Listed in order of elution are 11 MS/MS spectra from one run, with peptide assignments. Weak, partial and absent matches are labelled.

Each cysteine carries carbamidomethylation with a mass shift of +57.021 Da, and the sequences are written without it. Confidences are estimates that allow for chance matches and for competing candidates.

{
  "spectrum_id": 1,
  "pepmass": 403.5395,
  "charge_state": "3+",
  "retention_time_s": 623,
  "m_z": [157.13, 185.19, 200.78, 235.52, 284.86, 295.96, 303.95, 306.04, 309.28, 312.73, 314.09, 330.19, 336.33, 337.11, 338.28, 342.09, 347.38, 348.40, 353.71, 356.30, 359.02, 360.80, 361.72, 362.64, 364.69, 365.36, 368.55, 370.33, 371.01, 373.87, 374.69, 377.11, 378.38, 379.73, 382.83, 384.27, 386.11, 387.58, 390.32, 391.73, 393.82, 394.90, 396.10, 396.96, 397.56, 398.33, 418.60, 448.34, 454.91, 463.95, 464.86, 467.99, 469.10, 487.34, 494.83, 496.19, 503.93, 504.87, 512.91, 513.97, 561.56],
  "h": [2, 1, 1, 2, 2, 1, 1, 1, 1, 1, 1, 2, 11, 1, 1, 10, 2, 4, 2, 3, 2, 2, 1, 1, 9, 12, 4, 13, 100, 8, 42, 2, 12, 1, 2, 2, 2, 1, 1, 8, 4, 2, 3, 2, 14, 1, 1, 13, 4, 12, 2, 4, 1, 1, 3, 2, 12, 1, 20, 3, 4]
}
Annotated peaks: 348.40 = y5 2+, 356.30 = b7-H3PO4 2+, 371.01 = parent-H3PO4 3+, 374.69 = y9 3+, 448.34 = y7 2+, 463.95 = y8-H3PO4 2+, 503.93 = y8-H2O 2+, 512.91 = y8 2+, 561.56 = y9 2+
Top hit: SPETVKS[Phospho]PKR (confidence 0.65); SPET[Phospho]VKSPKR (confidence 0.05)
The doubt is over which residue is modified.

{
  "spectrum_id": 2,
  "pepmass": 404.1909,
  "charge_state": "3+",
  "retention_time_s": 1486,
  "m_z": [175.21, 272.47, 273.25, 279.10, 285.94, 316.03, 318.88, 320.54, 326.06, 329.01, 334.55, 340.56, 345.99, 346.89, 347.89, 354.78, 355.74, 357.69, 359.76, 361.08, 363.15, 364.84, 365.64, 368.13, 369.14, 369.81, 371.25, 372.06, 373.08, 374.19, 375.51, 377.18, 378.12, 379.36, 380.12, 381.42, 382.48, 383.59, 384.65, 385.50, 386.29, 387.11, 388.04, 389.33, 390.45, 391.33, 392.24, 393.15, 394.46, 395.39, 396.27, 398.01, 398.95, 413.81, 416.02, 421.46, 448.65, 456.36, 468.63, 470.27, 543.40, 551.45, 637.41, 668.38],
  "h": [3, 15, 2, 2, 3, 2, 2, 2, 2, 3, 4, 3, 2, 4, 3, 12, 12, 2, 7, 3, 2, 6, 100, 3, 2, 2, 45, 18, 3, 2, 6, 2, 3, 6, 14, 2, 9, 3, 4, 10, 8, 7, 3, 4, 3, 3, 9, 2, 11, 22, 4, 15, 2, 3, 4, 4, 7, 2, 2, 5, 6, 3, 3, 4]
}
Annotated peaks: 175.21 = y1, 272.47 = y2 or y5 2+, 285.94 = b6-H3PO4 2+, 364.84 = b8-H3PO4 2+, 371.25 = parent-H3PO4 3+, 385.50 = y3, 421.46 = b9-H3PO4 2+, 543.40 = y5, 668.38 = b6
Top hit: RGS[Phospho]SAESALPR (confidence 0.55); RGSS[Phospho]AESALPR (confidence 0.35)
The doubt is over which residue is modified.

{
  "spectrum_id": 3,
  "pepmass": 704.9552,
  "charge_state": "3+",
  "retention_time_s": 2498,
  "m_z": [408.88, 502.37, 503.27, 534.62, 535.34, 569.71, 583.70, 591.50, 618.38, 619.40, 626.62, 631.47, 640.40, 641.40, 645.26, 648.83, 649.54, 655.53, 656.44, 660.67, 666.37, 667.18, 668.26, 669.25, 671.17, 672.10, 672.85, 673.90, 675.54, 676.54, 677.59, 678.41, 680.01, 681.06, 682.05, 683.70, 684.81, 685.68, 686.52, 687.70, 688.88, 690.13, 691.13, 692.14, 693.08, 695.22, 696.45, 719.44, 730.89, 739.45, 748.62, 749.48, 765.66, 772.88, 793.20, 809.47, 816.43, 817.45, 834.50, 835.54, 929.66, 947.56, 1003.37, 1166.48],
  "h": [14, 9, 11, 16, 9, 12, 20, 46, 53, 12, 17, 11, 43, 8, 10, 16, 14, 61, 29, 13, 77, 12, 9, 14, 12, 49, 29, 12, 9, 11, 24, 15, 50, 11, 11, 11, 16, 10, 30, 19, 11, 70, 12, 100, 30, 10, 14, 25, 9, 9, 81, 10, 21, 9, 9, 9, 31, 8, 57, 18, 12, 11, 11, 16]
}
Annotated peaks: 502.37 = b9 2+, 503.27 = y5-H2O, 583.70 = b10 2+, 591.50 = b11-H3PO4 2+, 618.38 = y6, 619.40 = y6 13C, 640.40 = b11 2+, 648.83 = b12-H3PO4 2+, 672.10 = parent-H3PO4 3+, 719.44 = y7, 748.62 = b13 2+, 834.50 = y8, 835.54 = y8 13C, 947.56 = y9, 1003.37 = b9, 1166.48 = b10
Top hit: RGSGS[Phospho]SEDM[Oxidation]YLDTPTSASR (confidence 0.35); RGS[Phospho]GSSEDM[Oxidation]YLDTPTSASR (confidence 0.30); RGSGSS[Phospho]EDM[Oxidation]YLDTPTSASR (confidence 0.25)
The doubt is over which residue is modified.

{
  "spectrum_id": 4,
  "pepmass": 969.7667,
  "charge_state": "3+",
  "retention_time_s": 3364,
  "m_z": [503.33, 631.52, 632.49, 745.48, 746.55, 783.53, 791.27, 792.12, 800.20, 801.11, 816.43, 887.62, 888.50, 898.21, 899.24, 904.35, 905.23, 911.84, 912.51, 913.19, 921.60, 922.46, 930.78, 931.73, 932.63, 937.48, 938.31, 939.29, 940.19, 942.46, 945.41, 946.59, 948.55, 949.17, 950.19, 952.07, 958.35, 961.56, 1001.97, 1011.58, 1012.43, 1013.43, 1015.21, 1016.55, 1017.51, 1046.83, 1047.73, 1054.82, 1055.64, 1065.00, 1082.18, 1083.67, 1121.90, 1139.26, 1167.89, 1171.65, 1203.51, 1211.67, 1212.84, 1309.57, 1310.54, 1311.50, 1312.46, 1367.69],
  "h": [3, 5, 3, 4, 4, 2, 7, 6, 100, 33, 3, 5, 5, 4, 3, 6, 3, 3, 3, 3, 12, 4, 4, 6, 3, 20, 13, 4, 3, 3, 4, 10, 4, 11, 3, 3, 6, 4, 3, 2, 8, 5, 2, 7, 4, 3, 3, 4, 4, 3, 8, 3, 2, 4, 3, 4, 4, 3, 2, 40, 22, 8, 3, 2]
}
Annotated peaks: 503.33 = y4, 631.52 = y6, 745.48 = y7, 800.20 = y16 2+, 816.43 = y8, 887.62 = y9, 946.59 = b17 2+, 948.55 = y19 2+, 1012.43 = b8, 1013.43 = b8 13C, 1016.55 = y10, 1017.51 = y10 13C, 1082.18 = b20 2+, 1211.67 = b11-H3PO4, 1212.84 = b11-H3PO4 13C, 1309.57 = b11, 1310.54 = b11 13C
Top hit: RSS[Phospho]LM[Oxidation]EPDPAEPPSTTVEAANGAEQAR (confidence 0.40); RS[Phospho]SLM[Oxidation]EPDPAEPPSTTVEAANGAEQAR (confidence 0.40); RSSLM[Oxidation]EPDPAEPPS[Phospho]TTVEAANGAEQAR (confidence 0.05)
The doubt is over which residue is modified.

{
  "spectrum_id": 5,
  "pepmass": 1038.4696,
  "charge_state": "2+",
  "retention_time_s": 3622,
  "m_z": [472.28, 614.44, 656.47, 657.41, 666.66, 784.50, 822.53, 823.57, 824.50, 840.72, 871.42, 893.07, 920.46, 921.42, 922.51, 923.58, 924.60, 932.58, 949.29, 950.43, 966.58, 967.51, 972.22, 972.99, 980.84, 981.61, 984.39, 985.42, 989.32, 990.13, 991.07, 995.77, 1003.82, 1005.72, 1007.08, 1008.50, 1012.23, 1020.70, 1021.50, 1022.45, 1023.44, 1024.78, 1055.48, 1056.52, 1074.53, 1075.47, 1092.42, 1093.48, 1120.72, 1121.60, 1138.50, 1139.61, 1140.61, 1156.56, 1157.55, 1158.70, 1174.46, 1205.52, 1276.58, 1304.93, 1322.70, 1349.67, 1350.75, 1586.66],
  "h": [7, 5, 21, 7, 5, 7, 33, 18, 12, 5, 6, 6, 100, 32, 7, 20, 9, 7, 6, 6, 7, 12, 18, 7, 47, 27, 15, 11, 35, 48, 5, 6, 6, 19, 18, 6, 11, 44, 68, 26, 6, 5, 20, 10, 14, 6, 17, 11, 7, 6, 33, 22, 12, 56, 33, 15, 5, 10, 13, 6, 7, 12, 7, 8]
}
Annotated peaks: 472.28 = y4, 656.47 = y6, 657.41 = y6 13C, 784.50 = b8, 822.53 = y8-H3PO4, 823.57 = y8-H3PO4 13C, 840.72 = y16 2+, 871.42 = b9, 920.46 = y8, 921.42 = y8 13C, 923.58 = y9-H3PO4, 924.60 = y9-H3PO4 13C, 966.58 = b10-H2O, 967.51 = b10-NH3, 972.22 = y19-H2O 2+, 980.84 = y19 2+, 984.39 = b10, 985.42 = b10 13C, 989.32 = parent-H3PO4 2+, 1021.50 = y9, 1022.45 = y9 13C, 1055.48 = b11, 1056.52 = b11 13C, 1074.53 = y10-H2O, 1092.42 = y10, 1093.48 = y10 13C, 1138.50 = b12-H2O, 1156.56 = b12, 1157.55 = b12 13C, 1205.52 = y11, 1322.70 = b14-H3PO4, 1349.67 = y13, 1350.75 = y13 13C, 1586.66 = b16-H2O
Top hit: DPALDTNGSLATPS[Phospho]PSPEAR (confidence 0.85); DPALDTNGSLATPSPS[Phospho]PEAR (confidence 0.15)
The doubt is over which residue is modified.

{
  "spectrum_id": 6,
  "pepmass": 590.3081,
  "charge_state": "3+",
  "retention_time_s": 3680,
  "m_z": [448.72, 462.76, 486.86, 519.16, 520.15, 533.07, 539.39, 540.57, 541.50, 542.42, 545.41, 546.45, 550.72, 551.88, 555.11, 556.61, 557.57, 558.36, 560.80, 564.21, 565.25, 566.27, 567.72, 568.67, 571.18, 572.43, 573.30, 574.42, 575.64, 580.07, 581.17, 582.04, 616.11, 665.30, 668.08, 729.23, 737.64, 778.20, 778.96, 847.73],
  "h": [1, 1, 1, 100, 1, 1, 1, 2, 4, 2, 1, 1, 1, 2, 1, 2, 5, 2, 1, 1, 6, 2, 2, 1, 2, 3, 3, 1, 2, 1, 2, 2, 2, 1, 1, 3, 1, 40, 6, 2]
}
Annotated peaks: 519.16 = y14 3+, 778.20 = y14 2+
Top hit: TLPQVS[Phospho]PKTPPPMAPK (confidence 0.25); TLPQVSPKT[Phospho]PPPMAPK (confidence 0.25)
The doubt is over which residue is modified.

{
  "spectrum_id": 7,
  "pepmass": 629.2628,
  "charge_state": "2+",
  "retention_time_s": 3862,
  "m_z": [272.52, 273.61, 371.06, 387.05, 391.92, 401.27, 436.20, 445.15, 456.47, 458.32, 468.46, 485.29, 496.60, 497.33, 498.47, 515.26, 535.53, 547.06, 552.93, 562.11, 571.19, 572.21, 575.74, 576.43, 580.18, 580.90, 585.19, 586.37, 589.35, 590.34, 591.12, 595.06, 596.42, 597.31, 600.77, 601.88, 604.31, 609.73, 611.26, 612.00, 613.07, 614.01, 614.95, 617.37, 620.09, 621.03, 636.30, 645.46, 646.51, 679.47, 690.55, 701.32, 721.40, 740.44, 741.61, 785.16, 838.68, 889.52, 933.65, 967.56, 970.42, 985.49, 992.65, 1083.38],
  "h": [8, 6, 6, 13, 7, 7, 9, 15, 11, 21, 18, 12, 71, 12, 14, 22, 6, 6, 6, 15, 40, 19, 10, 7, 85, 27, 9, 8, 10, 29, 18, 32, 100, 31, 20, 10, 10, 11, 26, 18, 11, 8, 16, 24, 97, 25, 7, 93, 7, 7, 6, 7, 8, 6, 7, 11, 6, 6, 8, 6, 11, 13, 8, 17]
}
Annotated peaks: no ion series assigned
Top hit: unknown

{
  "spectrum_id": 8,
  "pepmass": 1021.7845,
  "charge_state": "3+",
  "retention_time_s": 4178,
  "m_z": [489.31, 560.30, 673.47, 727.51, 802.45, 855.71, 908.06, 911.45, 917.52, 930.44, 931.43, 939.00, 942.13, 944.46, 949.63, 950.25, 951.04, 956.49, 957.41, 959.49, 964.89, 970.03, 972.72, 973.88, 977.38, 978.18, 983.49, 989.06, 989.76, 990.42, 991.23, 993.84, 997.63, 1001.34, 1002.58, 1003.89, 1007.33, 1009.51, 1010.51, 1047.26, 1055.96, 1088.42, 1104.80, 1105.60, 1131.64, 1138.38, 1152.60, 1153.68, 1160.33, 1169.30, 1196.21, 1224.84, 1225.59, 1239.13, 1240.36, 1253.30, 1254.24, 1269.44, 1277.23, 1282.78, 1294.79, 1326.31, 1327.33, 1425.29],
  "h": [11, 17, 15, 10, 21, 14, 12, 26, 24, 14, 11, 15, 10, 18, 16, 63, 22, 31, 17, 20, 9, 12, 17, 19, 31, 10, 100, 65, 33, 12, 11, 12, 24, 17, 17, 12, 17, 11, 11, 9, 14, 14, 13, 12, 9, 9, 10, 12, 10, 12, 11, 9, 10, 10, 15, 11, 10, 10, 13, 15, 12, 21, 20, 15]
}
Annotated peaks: 489.31 = y4, 560.30 = y5, 673.47 = y6, 727.51 = b7, 802.45 = y7, 855.71 = y22 3+ or b8, 930.44 = y8, 950.25 = y25 3+, 956.49 = y16 2+, 1001.34 = y9, 1088.42 = y10, 1131.64 = b20 2+, 1152.60 = b11, 1169.30 = y20 2+, 1196.21 = b21 2+, 1239.13 = b23-H3PO4 2+, 1277.23 = y23-H3PO4 2+, 1282.78 = y22 2+, 1326.31 = y23 2+
Top hit: SEPVSVQKPTVTS[Phospho]VCS[Phospho]ESAQELAEGQR (confidence 0.60); SEPVSVQKPTVT[Phospho]SVCS[Phospho]ESAQELAEGQR (confidence 0.10); SEPVSVQKPTVTS[Phospho]VCSES[Phospho]AQELAEGQR (confidence 0.10); SEPVSVQKPTVT[Phospho]S[Phospho]VCSESAQELAEGQR (confidence 0.10)
The doubt is over which residue is modified.

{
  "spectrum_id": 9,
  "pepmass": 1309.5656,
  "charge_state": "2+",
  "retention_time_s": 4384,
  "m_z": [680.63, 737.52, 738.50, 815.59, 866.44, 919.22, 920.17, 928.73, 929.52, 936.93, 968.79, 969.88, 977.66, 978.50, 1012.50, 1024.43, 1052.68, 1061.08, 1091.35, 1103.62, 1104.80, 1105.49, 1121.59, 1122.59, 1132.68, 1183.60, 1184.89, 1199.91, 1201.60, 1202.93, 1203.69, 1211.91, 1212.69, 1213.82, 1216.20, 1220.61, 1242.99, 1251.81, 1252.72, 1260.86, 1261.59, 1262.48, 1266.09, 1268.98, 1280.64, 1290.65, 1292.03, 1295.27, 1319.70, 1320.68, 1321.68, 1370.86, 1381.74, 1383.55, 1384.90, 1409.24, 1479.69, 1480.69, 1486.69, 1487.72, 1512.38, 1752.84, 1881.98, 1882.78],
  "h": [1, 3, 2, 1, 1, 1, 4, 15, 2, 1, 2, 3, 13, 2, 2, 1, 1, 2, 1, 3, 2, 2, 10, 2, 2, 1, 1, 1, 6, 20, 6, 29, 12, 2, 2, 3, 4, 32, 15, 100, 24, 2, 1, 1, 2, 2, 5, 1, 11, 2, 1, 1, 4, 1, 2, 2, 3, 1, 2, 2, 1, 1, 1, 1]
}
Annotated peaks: 737.52 = y6, 738.50 = y6 13C, 920.17 = y16-H2O 2+, 928.73 = y17-H3PO4 2+, 977.66 = y17 2+, 1061.08 = y18 2+, 1103.62 = y10-H2O, 1104.80 = y10-H2O 13C, 1121.59 = y10, 1122.59 = y10 13C, 1132.68 = b10, 1201.60 = b11-H3PO4, 1260.86 = parent-H3PO4 2+, 1319.70 = y12, 1320.68 = y12 13C, 1479.69 = b13-H2O
Top hit: [Gln->pyro-Glu]-QSLGES[Phospho]PRTLS[Phospho]PTPSAEGYQDVR (confidence 0.60); [Gln->pyro-Glu]-QSLGESPRT[Phospho]LS[Phospho]PTPSAEGYQDVR (confidence 0.05); [Gln->pyro-Glu]-QSLGESPRTLSPT[Phospho]PS[Phospho]AEGYQDVR (confidence 0.05)
The doubt is over which residue is modified.

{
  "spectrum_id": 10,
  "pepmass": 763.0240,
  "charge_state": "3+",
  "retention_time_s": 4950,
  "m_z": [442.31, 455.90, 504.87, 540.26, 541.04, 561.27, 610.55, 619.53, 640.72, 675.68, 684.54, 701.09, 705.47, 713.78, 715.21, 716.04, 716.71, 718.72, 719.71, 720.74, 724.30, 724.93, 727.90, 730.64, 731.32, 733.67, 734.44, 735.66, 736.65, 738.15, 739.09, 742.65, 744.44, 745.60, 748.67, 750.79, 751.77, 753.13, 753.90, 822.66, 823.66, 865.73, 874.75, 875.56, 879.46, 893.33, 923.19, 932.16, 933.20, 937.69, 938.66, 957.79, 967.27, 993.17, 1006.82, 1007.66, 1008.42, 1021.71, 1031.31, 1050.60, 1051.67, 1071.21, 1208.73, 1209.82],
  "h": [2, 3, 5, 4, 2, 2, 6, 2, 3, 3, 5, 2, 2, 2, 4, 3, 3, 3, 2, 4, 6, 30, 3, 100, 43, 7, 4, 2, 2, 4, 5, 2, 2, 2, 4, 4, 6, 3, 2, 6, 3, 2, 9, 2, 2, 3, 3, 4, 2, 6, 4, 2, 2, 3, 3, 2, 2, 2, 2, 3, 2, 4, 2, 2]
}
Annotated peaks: 455.90 = b8-H3PO4 2+, 684.54 = b13-H3PO4 2+, 730.64 = parent-H3PO4 3+, 893.33 = b7, 1050.60 = y9, 1051.67 = y9 13C, 1208.73 = y11, 1209.82 = y11 13C
Top hit: RTSDS[Phospho]HEDAGTLDFSSLLKK (confidence 0.55); RTS[Phospho]DSHEDAGTLDFSSLLKK (confidence 0.30); RT[Phospho]SDSHEDAGTLDFSSLLKK (confidence 0.15)
The doubt is over which residue is modified.

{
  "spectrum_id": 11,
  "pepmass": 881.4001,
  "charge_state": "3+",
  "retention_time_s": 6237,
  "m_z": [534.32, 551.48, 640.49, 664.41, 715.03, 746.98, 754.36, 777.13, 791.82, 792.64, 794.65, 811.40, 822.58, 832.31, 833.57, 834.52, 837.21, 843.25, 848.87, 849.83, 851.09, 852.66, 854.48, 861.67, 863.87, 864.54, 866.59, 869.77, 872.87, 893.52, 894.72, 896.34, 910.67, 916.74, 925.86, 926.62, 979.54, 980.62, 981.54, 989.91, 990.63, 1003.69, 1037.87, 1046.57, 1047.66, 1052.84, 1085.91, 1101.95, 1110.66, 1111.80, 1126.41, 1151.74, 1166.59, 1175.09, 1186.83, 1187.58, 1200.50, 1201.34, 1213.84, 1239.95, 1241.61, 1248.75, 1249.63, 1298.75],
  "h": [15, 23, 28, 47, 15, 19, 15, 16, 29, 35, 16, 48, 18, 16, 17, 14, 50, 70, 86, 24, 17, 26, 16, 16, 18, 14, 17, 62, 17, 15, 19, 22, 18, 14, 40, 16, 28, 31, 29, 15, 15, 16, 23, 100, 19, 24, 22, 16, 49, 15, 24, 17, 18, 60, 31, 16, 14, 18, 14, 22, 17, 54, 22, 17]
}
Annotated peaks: 551.48 = y4, 664.41 = y5, 715.03 = y11 2+, 746.98 = b13 2+, 792.64 = y6, 811.40 = b14 2+, 848.87 = parent-H3PO4 3+, 893.52 = y7, 925.86 = b16 2+, 1003.69 = y8-H2O, 1046.57 = b18 2+, 1110.66 = b19 2+, 1126.41 = b20-H3PO4 2+, 1175.09 = b20 2+, 1248.75 = b21 2+
Top hit: RIEGGSSNVFS[Phospho]MFEQTQIQEFK (confidence 0.40); RIEGGSS[Phospho]NVFSMFEQTQIQEFK (confidence 0.30); RIEGGS[Phospho]SNVFSMFEQTQIQEFK (confidence 0.25)
The doubt is over which residue is modified.

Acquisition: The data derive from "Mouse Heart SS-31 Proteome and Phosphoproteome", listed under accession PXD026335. The sample originates from Mus musculus. Conditions of this sample: material: heart; extract: phosphopeptide enrichment (Fe-IMAC); method: LTQ Orbitrap Velos, CID ion trap MS/MS. Proteolytic enzyme: trypsin. Spectra were acquired by CID fragmentation. Low-resolution MS/MS; allow 0.5 m/z on fragment masses.